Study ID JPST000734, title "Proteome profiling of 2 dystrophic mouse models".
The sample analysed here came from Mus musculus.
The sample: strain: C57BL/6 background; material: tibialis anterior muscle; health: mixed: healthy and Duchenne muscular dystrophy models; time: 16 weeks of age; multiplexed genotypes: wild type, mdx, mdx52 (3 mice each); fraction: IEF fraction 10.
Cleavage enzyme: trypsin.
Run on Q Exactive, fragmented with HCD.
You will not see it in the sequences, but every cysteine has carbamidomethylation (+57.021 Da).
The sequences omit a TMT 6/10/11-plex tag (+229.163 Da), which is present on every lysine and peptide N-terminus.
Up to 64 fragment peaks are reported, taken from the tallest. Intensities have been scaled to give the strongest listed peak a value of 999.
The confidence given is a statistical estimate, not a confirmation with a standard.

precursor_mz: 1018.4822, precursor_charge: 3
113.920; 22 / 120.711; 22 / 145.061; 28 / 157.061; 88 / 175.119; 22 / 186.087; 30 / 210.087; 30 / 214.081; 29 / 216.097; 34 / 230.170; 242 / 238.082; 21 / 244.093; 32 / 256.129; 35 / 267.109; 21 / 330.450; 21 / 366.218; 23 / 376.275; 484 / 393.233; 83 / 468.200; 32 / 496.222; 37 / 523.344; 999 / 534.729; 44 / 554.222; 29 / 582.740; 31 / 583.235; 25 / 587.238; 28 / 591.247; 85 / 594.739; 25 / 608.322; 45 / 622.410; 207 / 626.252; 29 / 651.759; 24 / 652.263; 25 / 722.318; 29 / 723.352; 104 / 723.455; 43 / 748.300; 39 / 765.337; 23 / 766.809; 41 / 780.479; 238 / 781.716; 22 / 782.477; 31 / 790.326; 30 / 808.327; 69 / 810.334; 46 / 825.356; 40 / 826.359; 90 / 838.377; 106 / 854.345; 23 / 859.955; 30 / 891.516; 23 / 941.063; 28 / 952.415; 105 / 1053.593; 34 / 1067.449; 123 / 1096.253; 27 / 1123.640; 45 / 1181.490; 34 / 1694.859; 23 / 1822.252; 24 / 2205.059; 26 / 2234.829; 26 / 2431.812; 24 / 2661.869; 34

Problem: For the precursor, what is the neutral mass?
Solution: 3052.425 Da, obtained as 3 × (m/z − 1.00728).

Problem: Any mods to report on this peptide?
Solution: Negative.

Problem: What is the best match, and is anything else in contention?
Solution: {"YSQDDNDGGSSSSGASSVAGSQGTVFK": "confident"}

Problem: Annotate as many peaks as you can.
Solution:
y2: 523.344
y1: 376.275
tag ion: 230.170
y5: 780.479
y3: 622.410
b7: 1067.449
b5: 838.377
b6: 952.415
b4: 723.352
b1: 393.233
b3: 608.322
y9: 1123.640
y4: 723.455
b9: 1181.490
internal SQ: 216.097
internal QD: 244.093
internal QG: 186.087
internal GS: 145.061
y6-17: 891.516

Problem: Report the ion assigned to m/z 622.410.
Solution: What appears at m/z 622.410 is y3, namely the last 3 residues (VFK), charge 1+.

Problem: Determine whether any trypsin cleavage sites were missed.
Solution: No.